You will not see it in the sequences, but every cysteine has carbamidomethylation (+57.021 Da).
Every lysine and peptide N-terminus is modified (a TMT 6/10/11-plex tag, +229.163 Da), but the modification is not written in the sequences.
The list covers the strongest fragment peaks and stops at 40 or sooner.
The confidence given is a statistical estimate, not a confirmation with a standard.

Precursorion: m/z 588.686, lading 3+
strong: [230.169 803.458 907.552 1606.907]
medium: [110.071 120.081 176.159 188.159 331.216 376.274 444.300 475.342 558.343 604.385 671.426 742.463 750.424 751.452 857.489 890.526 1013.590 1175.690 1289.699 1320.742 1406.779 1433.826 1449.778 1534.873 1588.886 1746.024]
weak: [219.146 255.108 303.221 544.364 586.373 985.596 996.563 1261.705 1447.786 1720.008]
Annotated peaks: 376.27: y1 +K | 475.34: y2 +V | 604.39: y3 +E | 751.45: y4 +F | 907.55: y5 +R | 1320.74: y9 | 1433.83: y10 +I | 331.22: b1 +T | 444.30: b2 +I | 558.34: b3 +N | 671.43: b4 +L | 742.46: b5 +A | 857.49: b6 +D | 1013.59: b7 +R | 1289.70: b9 +FE | 586.37: y3-H2O | 890.53: y5-NH3 | 996.56: b7-NH3 | 303.22: a1 | 985.60: a7 | 1261.71: a9 | 120.08: imm(F) | 230.17: tag ion
Possible identities:
  TINLADRFEVK: 99%
Modified residues: only the fixed ones
Calculated monoisotopic mass: 1763.0347 Da
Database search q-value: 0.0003
Protein: Pre-mRNA-processing factor 19 (NEMVEDRAFT_v1g199033, A7RLW2)
Observed mass: 1763.036 Da

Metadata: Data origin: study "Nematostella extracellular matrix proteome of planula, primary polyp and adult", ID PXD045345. Sample from Nematostella vectensis. Sample details: material: decellularized mesoglea (extracellular matrix). The proteins had been digested by trypsin. Recorded on Q Exactive.